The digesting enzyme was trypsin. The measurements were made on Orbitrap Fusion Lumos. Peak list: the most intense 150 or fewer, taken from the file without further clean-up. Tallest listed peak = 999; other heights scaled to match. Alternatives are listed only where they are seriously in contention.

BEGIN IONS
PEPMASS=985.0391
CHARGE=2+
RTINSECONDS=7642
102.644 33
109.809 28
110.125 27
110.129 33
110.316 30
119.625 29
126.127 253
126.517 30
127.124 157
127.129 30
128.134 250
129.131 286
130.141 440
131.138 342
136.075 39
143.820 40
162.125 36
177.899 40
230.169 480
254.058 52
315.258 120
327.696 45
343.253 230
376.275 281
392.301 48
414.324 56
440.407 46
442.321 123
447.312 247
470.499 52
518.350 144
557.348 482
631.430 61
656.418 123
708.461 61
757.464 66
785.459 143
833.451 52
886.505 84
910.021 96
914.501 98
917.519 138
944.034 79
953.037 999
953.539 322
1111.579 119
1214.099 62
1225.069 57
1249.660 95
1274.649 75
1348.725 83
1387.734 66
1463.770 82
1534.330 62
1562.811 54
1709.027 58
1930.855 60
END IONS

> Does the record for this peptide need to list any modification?
Yes. Reportable: a TMT 6/10/11-plex tag on the N-terminus, oxidation on M7 and a TMT 6/10/11-plex tag on K13.

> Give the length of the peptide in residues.
Its length is 13 residues.

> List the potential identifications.
[TMT6plex]-LVDVEEM[Oxidation]NYLAAK[TMT6plex]
Match probability: 0.99

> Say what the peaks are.
y1 376.275, y2 447.312, y3 518.350, y4 631.430, b1 343.253, b2 442.321, b3 557.348, b4 656.418, b5 785.459, b6 914.501, y9-CH4SO 1249.660, y10-CH4SO 1348.725, b8-CH4SO 1111.579, b9-CH4SO 1274.649, b10-CH4SO 1387.734, a1 315.258, a2 414.324, a5 757.464, a6 886.505, prec-CH4SO^2 953.037, imm(Y) 136.075, whole tag 230.169, reporter ion 126.127, reporter ion 127.124, reporter ion 127.129, reporter ion 128.134, reporter ion 129.131, reporter ion 130.141, reporter ion 131.138, prec-CH4SO^2 iso1 953.539

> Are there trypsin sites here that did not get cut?
Missed cleavages: none.

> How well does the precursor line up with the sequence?
Error in ppm: -0.4 (calculated m/z 985.0395).